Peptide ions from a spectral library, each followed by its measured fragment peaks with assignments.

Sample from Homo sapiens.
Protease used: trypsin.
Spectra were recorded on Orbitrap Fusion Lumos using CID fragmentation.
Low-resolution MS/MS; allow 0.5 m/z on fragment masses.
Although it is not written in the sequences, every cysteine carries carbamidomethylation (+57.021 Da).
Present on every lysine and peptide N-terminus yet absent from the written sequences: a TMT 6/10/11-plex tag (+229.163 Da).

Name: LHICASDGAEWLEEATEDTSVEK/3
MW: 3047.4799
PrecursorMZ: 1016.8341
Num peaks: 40
376.2 12 y1
505.3 42 y2
604.4 22 y3
642.3 9 b10^2
642.9 14
691.4 25 y4
735.6 29 b11^2
791.8 10 b12^2
792.5 36 y5
793.5 9 y5 13C
856.7 36 b13^2
907.5 39 y6
908.4 19 y6 13C
921.3 73 b14^2
956.3 17 b15^2
957.0 73
998.2 31
1005.2 11
1026.5 11 b7
1036.6 23 y7
1037.5 10 y7 13C
1062.4 13 b17-H2O^2
1063.0 26
1071.7 41 b17^2
1072.5 9
1129.3 44 b18^2
1137.5 32 y8
1138.6 23 y8 13C
1157.9 12
1170.9 12
1179.9 40 b19^2
1208.6 21 y9
1209.6 14 y9 13C
1214.5 22 b20-H2O^2 or b20-NH3^2
1223.4 31 b20^2
1264.0 100
1273.0 50 b21^2
1283.6 11 b10
1337.5 71 b22^2 or y10
1338.3 23
Certainty: very strong, 99%